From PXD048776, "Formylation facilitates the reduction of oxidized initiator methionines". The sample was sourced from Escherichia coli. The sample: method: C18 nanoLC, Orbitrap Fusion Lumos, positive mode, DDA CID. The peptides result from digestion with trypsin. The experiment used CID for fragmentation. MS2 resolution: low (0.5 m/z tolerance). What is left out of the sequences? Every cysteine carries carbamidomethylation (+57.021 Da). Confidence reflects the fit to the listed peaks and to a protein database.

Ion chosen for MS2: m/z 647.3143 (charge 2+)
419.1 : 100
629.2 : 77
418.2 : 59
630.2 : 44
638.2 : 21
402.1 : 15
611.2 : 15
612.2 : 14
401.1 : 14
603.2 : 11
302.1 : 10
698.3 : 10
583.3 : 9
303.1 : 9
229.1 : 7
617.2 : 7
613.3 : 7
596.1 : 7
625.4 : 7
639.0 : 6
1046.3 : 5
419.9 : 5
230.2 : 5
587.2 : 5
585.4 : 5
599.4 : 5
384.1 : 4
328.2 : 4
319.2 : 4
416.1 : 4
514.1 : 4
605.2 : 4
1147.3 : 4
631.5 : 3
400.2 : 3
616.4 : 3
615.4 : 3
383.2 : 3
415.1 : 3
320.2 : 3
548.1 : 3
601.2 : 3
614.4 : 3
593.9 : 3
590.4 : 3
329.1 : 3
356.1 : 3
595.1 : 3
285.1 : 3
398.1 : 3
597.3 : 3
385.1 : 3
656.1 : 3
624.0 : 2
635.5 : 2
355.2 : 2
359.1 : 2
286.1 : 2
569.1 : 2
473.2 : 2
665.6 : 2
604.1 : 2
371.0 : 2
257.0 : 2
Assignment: ANQRLDNM[Dioxidation]ATK (low, 40%); else none of these (low, 60%)
Precursor neutral mass: 1292.614 Da
Identified fragments:
419.1 : 100 unknown
629.2 : 77 unknown
418.2 : 59 unknown
630.2 : 44 unknown
638.2 : 21 p-18^2
402.1 : 15 unknown
611.2 : 15 unknown
612.2 : 14 unknown
401.1 : 14 unknown
603.2 : 11 y10-18^2 or y10-17^2
302.1 : 10 y3-17
698.3 : 10 b6
583.3 : 9 b5
303.1 : 9 unknown
229.1 : 7 unknown
617.2 : 7 unknown
613.3 : 7 unknown
596.1 : 7 y5
625.4 : 7 unknown
639.0 : 6 unknown
1046.3 : 5 b9
419.9 : 5 unknown
230.2 : 5 unknown
587.2 : 5 unknown
585.4 : 5 unknown
599.4 : 5 unknown
384.1 : 4 unknown
328.2 : 4 unknown
319.2 : 4 y3
416.1 : 4 unknown
514.1 : 4 unknown
605.2 : 4 unknown
1147.3 : 4 b10
631.5 : 3 unknown
400.2 : 3 unknown
616.4 : 3 unknown
615.4 : 3 unknown
383.2 : 3 unknown
415.1 : 3 unknown
320.2 : 3 unknown
548.1 : 3 unknown
601.2 : 3 unknown
614.4 : 3 unknown
593.9 : 3 unknown
590.4 : 3 unknown
329.1 : 3 unknown
356.1 : 3 unknown
595.1 : 3 unknown
285.1 : 3 unknown
398.1 : 3 unknown
597.3 : 3 y5 M+1
385.1 : 3 unknown
656.1 : 3 unknown
624.0 : 2 unknown
635.5 : 2 unknown
355.2 : 2 unknown
359.1 : 2 unknown
286.1 : 2 unknown
569.1 : 2 unknown
473.2 : 2 unknown
665.6 : 2 unknown
604.1 : 2 unknown
371.0 : 2 unknown
257.0 : 2 unknown